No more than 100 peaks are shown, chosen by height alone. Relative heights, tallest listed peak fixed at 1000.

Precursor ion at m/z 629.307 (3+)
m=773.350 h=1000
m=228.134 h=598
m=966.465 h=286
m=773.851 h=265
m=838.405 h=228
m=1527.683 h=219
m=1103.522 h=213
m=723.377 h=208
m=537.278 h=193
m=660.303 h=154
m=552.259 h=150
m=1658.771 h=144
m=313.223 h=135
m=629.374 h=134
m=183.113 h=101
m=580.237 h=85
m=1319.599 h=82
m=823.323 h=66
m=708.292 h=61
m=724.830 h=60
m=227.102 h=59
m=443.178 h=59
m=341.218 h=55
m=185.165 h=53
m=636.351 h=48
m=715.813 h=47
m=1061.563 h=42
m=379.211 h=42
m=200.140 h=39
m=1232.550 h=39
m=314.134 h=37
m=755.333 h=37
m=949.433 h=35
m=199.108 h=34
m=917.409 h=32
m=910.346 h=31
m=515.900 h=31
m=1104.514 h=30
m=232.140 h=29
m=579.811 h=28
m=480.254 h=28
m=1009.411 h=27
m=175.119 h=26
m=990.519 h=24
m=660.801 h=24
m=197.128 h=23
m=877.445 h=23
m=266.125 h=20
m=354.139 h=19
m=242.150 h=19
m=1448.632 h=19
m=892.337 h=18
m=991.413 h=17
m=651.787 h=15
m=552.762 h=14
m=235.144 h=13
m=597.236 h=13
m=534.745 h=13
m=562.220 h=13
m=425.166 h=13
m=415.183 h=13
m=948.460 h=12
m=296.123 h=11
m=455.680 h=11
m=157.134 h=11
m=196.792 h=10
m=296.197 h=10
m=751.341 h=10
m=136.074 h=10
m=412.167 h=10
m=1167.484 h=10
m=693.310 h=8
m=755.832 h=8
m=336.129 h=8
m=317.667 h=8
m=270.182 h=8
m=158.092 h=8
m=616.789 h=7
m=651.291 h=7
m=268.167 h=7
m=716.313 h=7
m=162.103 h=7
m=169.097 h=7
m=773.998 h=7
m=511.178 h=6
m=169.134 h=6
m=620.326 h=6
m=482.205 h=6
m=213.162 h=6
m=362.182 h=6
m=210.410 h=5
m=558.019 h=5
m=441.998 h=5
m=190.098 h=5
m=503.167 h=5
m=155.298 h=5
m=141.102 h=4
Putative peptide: AGVIPESEHQDSVGTFGR, 0.99
Modified residues: none; Elemental formula: C80H124N24O29; Calculated monoisotopic mass: 1884.8966 Da; Bond coverage: 15 of 17; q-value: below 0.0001; Source protein: Amidase domain-containing protein (SMACR_00040, A0A8S8ZLD5); Protein positions: 257-274; Organism: Sordaria macrospora
Ions assigned: 175.119 y1+ +R, 232.140 y2+ +G, 379.211 y3+ +F, 480.254 y4+ +T, 537.278 y5+ +G, 636.351 y6+ +V, 723.377 y7+ +S, 838.405 y8+ +D, 966.465 y9+ +Q, 1103.522 y10+ +H, 552.259 y10++, 616.789 y11++ +E, 1319.599 y12+ +S, 660.303 y12++, 1448.632 y13+ +E, 724.830 y13++, 773.350 y14++ +P, 1658.771 y15+ +I, 228.134 b3+ +AGV, 341.218 b4+ +I, 158.092 y1-NH3+, 362.182 y3-NH3+, 948.460 y9-H2O+, 949.433 y9-NH3+, 651.291 y12-H2O++, 651.787 y12-NH3++, 715.813 y13-H2O++, 1527.683 y14-H2O+, 200.140 a3+, 313.223 a4+, 185.165 VI-CO internal, 199.108 PE-CO internal, 213.162 VI internal, 227.102 PE internal, 266.125 HQ internal, 270.182 GVI internal, 296.123 PES-H2O internal, 314.134 PES internal, 336.129 SEH-H2O internal, 354.139 SEH internal, 443.178 PESE internal, 580.237 PESEH internal, 708.292 PESEHQ internal, 552.762 y10++ M+1, 660.801 y12++ M+1, 716.313 y13-H2O++ M+1, 773.851 y14++ M+1

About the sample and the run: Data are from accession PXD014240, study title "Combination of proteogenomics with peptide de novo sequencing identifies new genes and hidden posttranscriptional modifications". The material is from Sordaria macrospora. Sample details: strain: R19027 (wild type); genotype: wild type; genome: PRJNA391581; material: mycelium; time: 7 days; medium: BMM liquid medium; method: trypsin digestion, pH 8. The proteins were cleaved with trypsin.